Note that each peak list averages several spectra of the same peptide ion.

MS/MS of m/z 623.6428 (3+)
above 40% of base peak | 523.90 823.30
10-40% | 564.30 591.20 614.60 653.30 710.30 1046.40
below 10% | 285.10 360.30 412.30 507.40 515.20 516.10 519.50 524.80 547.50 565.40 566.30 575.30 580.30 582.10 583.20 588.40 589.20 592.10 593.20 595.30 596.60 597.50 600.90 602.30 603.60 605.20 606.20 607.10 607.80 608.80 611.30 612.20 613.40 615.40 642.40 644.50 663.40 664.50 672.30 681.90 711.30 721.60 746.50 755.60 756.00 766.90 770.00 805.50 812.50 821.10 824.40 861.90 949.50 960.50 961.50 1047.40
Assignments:
ion	m/z
y3 +NVK	360.30
y4 +F	507.40
y5 +G	564.30
y6 +V	663.40
y9 +GDN	949.50
y10 +P	1046.40
y10++	523.90
y12++ +GL	608.80
b7	710.30
b8 +L	823.30
b8++	412.30
b14++	681.90
b16++ +FN	812.50
b17++ +V	861.90
b6 or b13++	653.30
y5 iso1	565.40
y6 iso1	664.50
b7 iso1	711.30
b8 iso1	824.40
y10 iso1	1047.40
Putative peptide: HESLDAGLPGDNVGFNVK
ID confidence: very high, 99%
PTMs: none
Chemical formula: C81H125N23O28
Share of listed intensity explained: 64%
Backbone bonds with an ion: 10 of 17

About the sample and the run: The sample was sourced from Schizosaccharomyces pombe. Fragmentation method: CID. Low-resolution MS/MS; allow 0.5 m/z on fragment masses.